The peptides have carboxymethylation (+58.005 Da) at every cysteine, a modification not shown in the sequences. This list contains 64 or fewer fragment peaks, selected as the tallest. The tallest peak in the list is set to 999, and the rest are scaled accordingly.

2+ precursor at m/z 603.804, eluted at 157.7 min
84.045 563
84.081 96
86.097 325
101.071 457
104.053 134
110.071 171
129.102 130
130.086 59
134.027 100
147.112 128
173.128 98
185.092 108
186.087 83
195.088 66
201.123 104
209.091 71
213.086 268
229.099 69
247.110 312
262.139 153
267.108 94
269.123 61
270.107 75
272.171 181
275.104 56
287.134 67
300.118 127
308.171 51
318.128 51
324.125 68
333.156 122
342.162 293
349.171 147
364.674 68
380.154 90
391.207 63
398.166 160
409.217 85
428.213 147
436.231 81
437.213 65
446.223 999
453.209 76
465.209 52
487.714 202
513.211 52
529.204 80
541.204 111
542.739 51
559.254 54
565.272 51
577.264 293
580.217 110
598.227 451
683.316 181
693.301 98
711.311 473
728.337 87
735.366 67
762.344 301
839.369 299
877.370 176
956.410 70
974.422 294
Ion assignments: 84.045 -> imm. E-H2O, 84.081 -> imm. K-NH3, 86.097 -> imm. L/I, 101.071 -> imm. Q, 129.102 -> y1-H2O, 130.086 -> y1-NH3, 147.112 -> y1, 173.128 -> a2, 201.123 -> b2
Sequences that fit:
  SLVFDESPQGK | speculative
  QTGTGTPSKSDK | speculative
The fragments do not clearly separate these candidates.

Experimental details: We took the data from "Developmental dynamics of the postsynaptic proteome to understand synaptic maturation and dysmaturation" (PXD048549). The study covers Callithrix jacchus and Mus musculus. Conditions of this sample: health: normal; time: adult; extract: postsynaptic density fraction. Proteins were digested with trypsin. Setup: Q Exactive HF-X, HCD.